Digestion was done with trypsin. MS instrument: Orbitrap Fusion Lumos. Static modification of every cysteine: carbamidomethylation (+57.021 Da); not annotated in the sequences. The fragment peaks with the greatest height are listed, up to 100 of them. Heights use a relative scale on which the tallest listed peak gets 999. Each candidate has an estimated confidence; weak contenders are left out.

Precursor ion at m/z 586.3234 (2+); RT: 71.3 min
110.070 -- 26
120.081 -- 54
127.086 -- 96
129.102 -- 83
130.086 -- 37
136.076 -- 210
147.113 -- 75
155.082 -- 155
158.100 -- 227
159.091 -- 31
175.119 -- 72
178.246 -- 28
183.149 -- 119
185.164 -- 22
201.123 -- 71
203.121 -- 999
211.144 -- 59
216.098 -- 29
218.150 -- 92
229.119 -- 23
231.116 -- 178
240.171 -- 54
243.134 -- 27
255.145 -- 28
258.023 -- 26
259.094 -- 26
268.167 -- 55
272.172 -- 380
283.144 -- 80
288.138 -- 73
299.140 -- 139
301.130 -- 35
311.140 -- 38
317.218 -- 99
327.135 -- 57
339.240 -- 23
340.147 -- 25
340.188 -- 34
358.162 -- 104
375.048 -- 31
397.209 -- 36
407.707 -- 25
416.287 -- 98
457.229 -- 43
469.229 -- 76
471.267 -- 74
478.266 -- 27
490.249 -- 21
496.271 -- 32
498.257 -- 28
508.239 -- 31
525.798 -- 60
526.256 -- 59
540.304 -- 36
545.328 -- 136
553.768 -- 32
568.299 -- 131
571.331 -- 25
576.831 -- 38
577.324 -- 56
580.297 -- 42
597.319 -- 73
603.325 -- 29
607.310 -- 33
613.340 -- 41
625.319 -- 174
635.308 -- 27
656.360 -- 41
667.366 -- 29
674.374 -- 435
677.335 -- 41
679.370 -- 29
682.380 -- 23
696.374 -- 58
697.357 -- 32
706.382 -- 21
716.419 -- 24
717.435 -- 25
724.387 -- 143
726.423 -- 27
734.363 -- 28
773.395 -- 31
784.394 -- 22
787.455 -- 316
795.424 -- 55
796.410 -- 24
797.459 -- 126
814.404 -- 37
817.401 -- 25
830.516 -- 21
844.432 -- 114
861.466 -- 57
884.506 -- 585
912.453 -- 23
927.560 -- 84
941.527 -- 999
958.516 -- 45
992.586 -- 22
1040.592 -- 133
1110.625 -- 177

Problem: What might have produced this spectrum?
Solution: MVGPIEEVVAK
Probability correct: 0.99

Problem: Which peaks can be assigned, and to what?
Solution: 203.121 = a2, 941.527 = y9, 884.506 = y8, 674.374 = y6, 787.455 = y7, 231.116 = b2, 155.082 = int GP, 545.328 = y5, 1040.592 = y10, 568.299 = int PIEEV, 183.149 = int PI-CO, 358.162 = int EEV, 317.218 = y3, 416.287 = y4, 127.086 = int GP-CO, 218.150 = y2, 129.102 = y1-H2O, 469.229 = int PIEE, 147.113 = y1, 471.267 = y9++, 288.138 = b3, 201.123 = y2-NH3, 211.144 = int PI, 577.324 = precursor-H2O++, 268.167 = int GPI, 457.229 = int EEVV, 656.360 = y6-H2O, 130.086 = y1-NH3, 397.209 = int GPIE, 340.188 = int PIE, 667.366 = int PIEEVV, 243.134 = int IE, 259.094 = int EE, 340.147 = int EEV-H2O, 229.119 = int EV

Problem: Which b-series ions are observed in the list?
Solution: b2 and b3.